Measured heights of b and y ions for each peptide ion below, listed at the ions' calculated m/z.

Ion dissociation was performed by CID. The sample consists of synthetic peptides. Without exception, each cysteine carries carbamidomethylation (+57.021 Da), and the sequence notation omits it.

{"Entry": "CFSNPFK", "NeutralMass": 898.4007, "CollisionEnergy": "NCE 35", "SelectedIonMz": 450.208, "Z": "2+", "mz": [147.113, 253.142, 294.181, 296.658, 308.106, 370.192, 391.234, 395.138, 505.277, 509.181, 592.309, 606.234, 739.377, 753.302], "RelativeIntensity": [5, 1, 4, 1, 24, 1, 27, 5, 10, 6, 100, 2, 7, 5], "ion": ["y1+", "y4++", "y2+", "y5++", "b2+", "y6++", "y3+", "b3+", "y4+", "b4+", "y5+", "b5+", "y6+", "b6+"]}

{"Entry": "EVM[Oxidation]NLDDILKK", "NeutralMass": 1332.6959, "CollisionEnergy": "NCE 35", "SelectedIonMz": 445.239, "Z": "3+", "mz": [138.108, 147.113, 194.650, 229.118, 251.192, 275.208, 308.705, 366.219, 376.154, 388.292, 422.761, 479.782, 490.197, 501.376, 553.300, 594.302, 602.834, 603.281, 616.403, 718.308, 731.430, 833.335, 844.514, 946.419, 958.557, 1059.503], "RelativeIntensity": [1, 1, 1, 1, 3, 1, 8, 36, 1, 2, 13, 100, 1, 1, 42, 1, 1, 1, 1, 1, 1, 1, 1, 1, 1, 1], "ion": ["y2++", "y1+", "y3++", "b2+", "y4++", "y2+", "y5++", "y6++", "b3+", "y3+", "y7++", "y8++", "b4+", "y4+", "y9++", "b10++", "y10++", "b5+", "y5+", "b6+", "y6+", "b7+", "y7+", "b8+", "y8+", "b9+"]}

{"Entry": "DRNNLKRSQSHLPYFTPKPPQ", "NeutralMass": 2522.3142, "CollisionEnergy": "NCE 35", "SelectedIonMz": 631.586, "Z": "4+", "mz": [193.593, 235.142, 244.129, 247.805, 272.135, 283.668, 307.156, 328.849, 334.192, 341.182, 371.204, 371.535, 386.178, 400.546, 407.727, 442.240, 446.232, 449.254, 469.277, 471.250, 483.927, 489.258, 500.221, 513.937, 516.278, 537.785, 542.947, 556.800, 566.330, 570.633, 594.327, 594.981, 600.316, 613.305, 619.655, 637.679, 653.338, 662.856, 667.377, 668.845, 675.374, 685.689, 706.372, 713.388, 725.387, 728.387, 741.400, 770.401, 803.436, 813.917, 814.446, 855.445, 897.501, 928.979, 956.015, 977.509, 979.503, 984.533, 1012.557, 1069.579, 1074.562, 1140.603, 1187.646, 1199.624], "RelativeIntensity": [1, 1, 2, 1, 1, 1, 1, 1, 1, 11, 1, 1, 1, 1, 1, 1, 4, 1, 3, 1, 30, 1, 1, 1, 9, 27, 1, 1, 17, 20, 5, 7, 2, 8, 18, 1, 15, 1, 11, 13, 1, 1, 1, 1, 100, 6, 1, 1, 1, 1, 13, 5, 1, 4, 1, 2, 3, 1, 1, 1, 6, 1, 1, 1], "ion": ["b3++", "y4++", "y2+", "b6+++", "b2+", "y5++", "b5++", "b8+++", "y6++", "y3+", "b6++", "b9+++", "b3+", "b10+++", "y7++", "y11+++", "b11+++", "b7++", "y4+", "y12+++", "b12+++", "y8++", "b4+", "y13+++", "b13+++", "y9++", "y14+++", "b9++", "y5+", "b14+++", "y10++", "y15+++", "b10++", "b5+", "b15+++", "y16+++", "b16+++", "y11++", "y6+", "b11++", "y17+++", "b17+++", "y12++", "y18+++", "b12++", "b18+++", "b6+", "y13++", "y20+++", "y14++", "y7+", "b14++", "b7+", "b15++", "y16++", "y8+", "b16++", "b8+", "y17++", "y18++", "y9+", "b19++", "y10+", "b10+"]}

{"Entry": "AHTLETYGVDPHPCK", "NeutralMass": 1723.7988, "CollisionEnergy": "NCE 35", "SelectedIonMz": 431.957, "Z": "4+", "mz": [147.113, 154.075, 181.090, 202.602, 209.103, 212.121, 213.441, 271.131, 276.642, 303.813, 307.143, 310.151, 319.658, 327.166, 358.168, 377.171, 391.850, 404.196, 408.698, 423.235, 426.705, 434.864, 437.209, 441.211, 455.216, 472.559, 473.561, 486.743, 506.242, 536.748, 541.255, 544.256, 551.928, 552.278, 587.271, 592.783, 638.308, 653.325, 661.312, 708.335, 753.335, 816.389, 873.410, 909.425], "RelativeIntensity": [1, 1, 1, 1, 1, 1, 1, 1, 1, 2, 1, 1, 100, 3, 7, 1, 7, 4, 8, 11, 2, 1, 1, 1, 34, 1, 1, 3, 1, 16, 1, 11, 1, 4, 4, 1, 1, 4, 1, 1, 1, 1, 1, 1], "ion": ["y1+", "y2++", "y4+++", "y3++", "b2+", "b4++", "y5+++", "y4++", "b5++", "y8+++", "y2+", "b3+", "y5++", "b6++", "y9+++", "y6++", "y10+++", "y3+", "b7++", "b4+", "y7++", "y11+++", "b8++", "b12+++", "y8++", "y12+++", "b13+++", "b9++", "y13+++", "y9++", "y4+", "b10++", "y14+++", "b5+", "y10++", "b11++", "y5+", "b6+", "b12++", "y12++", "y6+", "b7+", "b8+", "y8+"]}

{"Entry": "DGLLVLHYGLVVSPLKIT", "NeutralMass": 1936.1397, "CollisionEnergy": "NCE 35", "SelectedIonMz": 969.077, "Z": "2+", "mz": [286.140, 361.245, 399.224, 474.329, 484.764, 485.321, 498.292, 541.306, 571.381, 590.840, 595.363, 611.376, 640.374, 658.413, 663.893, 683.890, 720.435, 732.417, 748.435, 757.482, 769.969, 788.958, 826.511, 853.006, 856.550, 911.499, 911.564, 968.520, 969.634, 1026.656, 1081.604, 1180.672, 1189.719, 1279.741, 1326.778, 1366.773, 1439.862, 1463.826, 1538.930, 1576.910, 1652.015, 1705.005, 1818.089], "RelativeIntensity": [3, 5, 9, 1, 1, 1, 10, 1, 18, 4, 1, 7, 3, 29, 3, 3, 9, 5, 24, 10, 7, 2, 10, 11, 11, 77, 77, 2, 1, 29, 29, 48, 46, 100, 55, 52, 39, 1, 10, 26, 1, 3, 1], "ion": ["b3+", "y3+", "b4+", "y4+", "b9++", "y9++", "b5+", "b10++", "y5+", "b11++", "y11++", "b6+", "b12++", "y6+", "y12++", "b13++", "y13++", "b14++", "b7+", "y7+", "y14++", "b15++", "y15++", "b16++", "y8+", "b8+", "y17++", "b9+", "y9+", "y10+", "b10+", "b11+", "y11+", "b12+", "y12+", "b13+", "y13+", "b14+", "y14+", "b15+", "y15+", "b16+", "b17+"]}

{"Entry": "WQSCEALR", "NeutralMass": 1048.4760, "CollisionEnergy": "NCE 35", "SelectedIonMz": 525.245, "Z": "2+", "mz": [175.119, 244.645, 288.203, 315.145, 359.240, 368.176, 402.177, 432.206, 488.283, 562.208, 648.313, 691.250, 735.345, 762.288, 863.404, 875.372], "RelativeIntensity": [3, 1, 4, 25, 4, 1, 2, 1, 2, 1, 8, 1, 100, 1, 5, 2], "ion": ["y1+", "y4++", "y2+", "b2+", "y3+", "y6++", "b3+", "y7++", "y4+", "b4+", "y5+", "b5+", "y6+", "b6+", "y7+", "b7+"]}

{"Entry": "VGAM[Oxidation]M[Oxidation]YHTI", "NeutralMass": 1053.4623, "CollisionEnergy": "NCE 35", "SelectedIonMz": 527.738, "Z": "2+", "mz": [157.097, 228.134, 233.150, 267.140, 370.208, 375.170, 411.667, 414.175, 449.694, 462.191, 478.204, 533.272, 680.307, 685.268, 822.327, 827.343, 898.380, 923.375, 955.401], "RelativeIntensity": [4, 7, 15, 1, 13, 8, 16, 17, 56, 100, 48, 3, 16, 8, 25, 16, 10, 2, 20], "ion": ["b2+", "b3+", "y2+", "y4++", "y3+", "b4+", "b7++", "y6++", "y7++", "b8++", "y8++", "y4+", "y5+", "b6+", "b7+", "y6+", "y7+", "b8+", "y8+"]}

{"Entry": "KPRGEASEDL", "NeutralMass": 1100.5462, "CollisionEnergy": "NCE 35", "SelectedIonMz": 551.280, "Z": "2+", "mz": [226.155, 247.129, 363.698, 376.171, 382.256, 428.220, 439.278, 463.203, 485.733, 487.233, 534.241, 568.320, 639.357, 663.283, 720.305, 726.389, 855.432, 876.406, 970.459, 973.458], "RelativeIntensity": [2, 4, 3, 1, 2, 19, 1, 1, 100, 4, 6, 3, 3, 1, 1, 1, 9, 1, 2, 9], "ion": ["b2+", "y2+", "b7++", "y3+", "b3+", "b8++", "b4+", "y4+", "b9++", "y9++", "y5+", "b5+", "b6+", "y6+", "y7+", "b7+", "b8+", "y8+", "b9+", "y9+"]}

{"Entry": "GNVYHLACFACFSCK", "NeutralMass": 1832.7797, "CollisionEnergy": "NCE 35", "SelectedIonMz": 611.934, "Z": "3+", "mz": [172.072, 197.591, 271.126, 271.140, 286.135, 307.143, 351.141, 378.195, 386.659, 394.175, 434.203, 458.211, 460.194, 531.745, 540.209, 541.244, 567.263, 571.262, 575.728, 647.279, 684.346, 701.275, 720.813, 755.383, 764.329, 772.312, 782.331, 831.865, 844.344, 915.414, 919.380, 1062.483, 1079.411, 1133.520, 1293.550], "RelativeIntensity": [1, 1, 5, 5, 1, 11, 16, 3, 17, 29, 1, 13, 13, 43, 28, 51, 62, 3, 8, 37, 3, 100, 34, 19, 23, 30, 34, 10, 39, 9, 11, 7, 5, 8, 1], "ion": ["b2+", "y3++", "y4++", "b3+", "b5++", "y2+", "y5++", "b7++", "y6++", "y3+", "b4+", "b8++", "y7++", "b9++", "y8++", "y4+", "b10++", "b5+", "y9++", "b11++", "b6+", "y5+", "b12++", "b7+", "b13++", "y6+", "y12++", "y13++", "b14++", "b8+", "y7+", "b9+", "y8+", "b10+", "b11+"]}

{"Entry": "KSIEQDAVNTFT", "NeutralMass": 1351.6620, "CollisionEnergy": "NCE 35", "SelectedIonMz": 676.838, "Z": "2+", "mz": [216.134, 267.134, 329.218, 351.177, 368.182, 458.261, 482.225, 493.251, 543.775, 581.293, 586.320, 617.309, 652.330, 701.346, 767.357, 772.384, 871.452, 895.416, 985.495, 1024.458, 1086.543, 1137.542, 1224.574, 1233.611], "RelativeIntensity": [2, 13, 1, 1, 3, 6, 16, 3, 49, 7, 19, 100, 2, 5, 3, 8, 49, 5, 19, 4, 36, 1, 1, 2], "ion": ["b2+", "y2+", "b3+", "b6++", "y3+", "b4+", "y4+", "b9++", "b10++", "y5+", "b5+", "b11++", "y6+", "b6+", "y7+", "b7+", "b8+", "y8+", "b9+", "y9+", "b10+", "y10+", "y11+", "b11+"]}

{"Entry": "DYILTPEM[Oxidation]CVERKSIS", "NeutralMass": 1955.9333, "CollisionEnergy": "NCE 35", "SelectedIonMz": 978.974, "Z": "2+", "mz": [279.098, 306.166, 392.182, 434.261, 505.266, 563.273, 590.362, 606.313, 676.321, 703.366, 719.405, 726.845, 762.347, 783.387, 818.473, 826.395, 832.409, 839.929, 869.911, 921.460, 926.453, 979.444, 1125.539, 1139.475, 1238.543, 1254.582, 1351.634, 1367.586, 1452.682, 1523.687, 1565.766, 1651.782, 1678.850, 1738.814], "RelativeIntensity": [4, 1, 25, 3, 9, 1, 20, 17, 26, 1, 6, 27, 6, 22, 5, 4, 3, 14, 38, 67, 45, 1, 9, 1, 1, 3, 100, 4, 26, 4, 7, 1, 1, 1], "ion": ["b2+", "y3+", "b3+", "y4+", "b4+", "y9++", "y5+", "b5+", "y11++", "b6+", "y6+", "y12++", "b12++", "y13++", "y7+", "b13++", "b7+", "y14++", "b14++", "y15++", "b15++", "b8+", "y9+", "b9+", "b10+", "y10+", "y11+", "b11+", "y12+", "b12+", "y13+", "b13+", "y14+", "b14+"]}

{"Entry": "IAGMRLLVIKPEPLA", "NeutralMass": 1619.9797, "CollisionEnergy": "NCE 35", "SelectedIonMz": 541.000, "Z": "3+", "mz": [185.128, 203.139, 242.150, 265.149, 300.192, 321.691, 373.190, 378.233, 384.237, 427.768, 429.234, 433.771, 484.310, 490.313, 526.287, 529.292, 546.855, 548.357, 624.906, 642.376, 654.382, 661.405, 690.426, 709.931, 718.937, 754.455, 755.460, 766.473, 767.466, 854.528, 866.535, 967.612, 979.619], "RelativeIntensity": [7, 2, 3, 1, 5, 1, 2, 6, 5, 24, 2, 9, 80, 12, 79, 13, 1, 1, 5, 4, 8, 27, 5, 55, 49, 23, 15, 100, 49, 13, 9, 32, 1], "ion": ["b2+", "y2+", "b3+", "b5++", "y3+", "b6++", "b4+", "b7++", "y7++", "b8++", "y4+", "y8++", "b9++", "y9++", "y5+", "b5+", "y10++", "b10++", "y11++", "b6+", "y6+", "b12++", "y12++", "b13++", "y13++", "y14++", "b7+", "b14++", "y7+", "b8+", "y8+", "b9+", "y9+"]}